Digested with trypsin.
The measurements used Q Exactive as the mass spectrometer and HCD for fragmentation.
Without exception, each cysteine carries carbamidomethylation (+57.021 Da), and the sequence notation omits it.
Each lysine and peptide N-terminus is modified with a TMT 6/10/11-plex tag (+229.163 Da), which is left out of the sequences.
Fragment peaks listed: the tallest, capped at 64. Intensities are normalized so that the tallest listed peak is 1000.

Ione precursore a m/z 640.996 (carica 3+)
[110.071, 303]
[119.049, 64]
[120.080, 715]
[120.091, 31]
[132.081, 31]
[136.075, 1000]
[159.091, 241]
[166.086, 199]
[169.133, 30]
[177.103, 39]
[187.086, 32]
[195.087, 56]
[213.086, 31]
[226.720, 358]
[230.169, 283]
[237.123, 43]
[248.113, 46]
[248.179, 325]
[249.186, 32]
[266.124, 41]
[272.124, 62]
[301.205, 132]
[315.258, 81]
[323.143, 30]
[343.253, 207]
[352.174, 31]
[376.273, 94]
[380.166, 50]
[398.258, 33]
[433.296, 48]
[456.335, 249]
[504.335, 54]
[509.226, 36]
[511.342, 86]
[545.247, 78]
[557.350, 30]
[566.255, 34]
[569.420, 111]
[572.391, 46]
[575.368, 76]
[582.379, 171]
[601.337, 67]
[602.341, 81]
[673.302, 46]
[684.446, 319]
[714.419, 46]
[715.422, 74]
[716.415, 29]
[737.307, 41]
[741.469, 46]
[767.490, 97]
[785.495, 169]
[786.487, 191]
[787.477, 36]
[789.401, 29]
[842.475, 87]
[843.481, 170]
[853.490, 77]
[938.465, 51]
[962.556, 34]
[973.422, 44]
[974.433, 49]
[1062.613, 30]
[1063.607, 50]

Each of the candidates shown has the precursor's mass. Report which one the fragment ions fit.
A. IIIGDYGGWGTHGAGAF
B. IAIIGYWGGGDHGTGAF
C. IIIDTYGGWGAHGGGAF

IIIDTYGGWGAHGGGAF (C).

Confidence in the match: 99%
Fragment ions:
mz,ion
110.071,H immonium
120.080,F immonium
136.075,Y immonium
159.091,W immonium
166.086,y1
195.087,HG internal
230.169,whole tag
237.123,y2
266.124,GAH internal
315.258,a1
323.143,GAHG internal
343.253,b1
456.335,b2
545.247,y6
569.420,b3
673.302,y8
684.446,b4
767.490,b5-H2O
785.495,b5
973.422,y11
974.433,y11 13C